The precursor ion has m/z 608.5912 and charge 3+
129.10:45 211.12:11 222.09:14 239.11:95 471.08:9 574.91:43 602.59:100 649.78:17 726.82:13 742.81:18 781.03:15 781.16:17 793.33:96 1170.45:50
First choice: THTGEKPYEC[Carbamidomethyl]QEC[Carbamidomethyl]GK - 0.80; other - 0.20
Neutral mass: 1822.752 Da
Peak identities:
y1-18: 129.10
a2: 211.12
b2: 239.11
y14^3+: 574.91
parent-18^3+: 602.59
y10^2+: 649.78
y12^2+: 742.81
y13^2+: 793.33
y9: 1170.45

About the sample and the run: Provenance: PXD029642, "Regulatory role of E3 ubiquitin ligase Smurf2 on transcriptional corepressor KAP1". The sample was sourced from Homo sapiens. Sample conditions: strain: HEK293T; material: cells; genotype: FLAG-KAP1 overexpression. Digestion: trypsin. Instrument: Q Exactive; fragmentation: HCD.